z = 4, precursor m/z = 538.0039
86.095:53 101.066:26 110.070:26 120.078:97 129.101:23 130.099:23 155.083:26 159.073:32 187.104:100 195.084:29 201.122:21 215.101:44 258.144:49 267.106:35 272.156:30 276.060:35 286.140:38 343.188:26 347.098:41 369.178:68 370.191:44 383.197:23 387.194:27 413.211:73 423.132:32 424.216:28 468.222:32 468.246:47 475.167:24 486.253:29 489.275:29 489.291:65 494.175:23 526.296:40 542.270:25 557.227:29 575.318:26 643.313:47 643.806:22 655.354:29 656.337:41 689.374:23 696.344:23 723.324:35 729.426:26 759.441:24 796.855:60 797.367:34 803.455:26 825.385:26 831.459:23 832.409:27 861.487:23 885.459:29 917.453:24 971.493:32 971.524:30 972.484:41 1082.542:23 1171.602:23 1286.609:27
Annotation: 86.095: imm. L/I | 110.070: imm. H | 120.078: imm. F | 129.101: y1-H2O | 187.104: a2 | 201.122: internal-TV | 215.101: b2 | 258.144: a3 | 286.140: b3 | 369.178: b4-H2O | 383.197: y6-H2O++ | 387.194: b4 | 413.211: y3 | 423.132: internal-FC(cam)D | 468.246: b5-H2O | 486.253: b5 | 526.296: y4 | 643.313: y11++ | 723.324: y12++ | 796.855: y13++ | 971.493: y8
Best match: DVATVAFC(cam)DAQSTQEIHEK (prob. 99%)
Modified residues: carbamidomethylation on C8; Molecular formula: C90H141N25O34S; Calculated mass: 2147.9793 Da; Error: +3.3 ppm; Backbone bonds with an ion: 10 of 18; Protein match: C-terminal-binding protein 1 (CTBP1, Q13363); Protein positions: 47-65; Organism: Homo sapiens; Neutral mass: 2147.986 Da; Order not shown by the fragments: D1-V2, D9-Q11, S12-E15, H17-K19

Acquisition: Material from Homo sapiens was analysed. Tryptic peptides from 4 µg cell lysate, injected onto 2 m monolithic silica C18 capillary column (100 µm i.d.), 8 h gradient at 500 nL/min, TripleTOF 5600. Experimental condition: material: induced pluripotent stem cells; strain: 32R1-P32. The protein sample was treated with trypsin for digestion. MS used: TripleTOF 5600.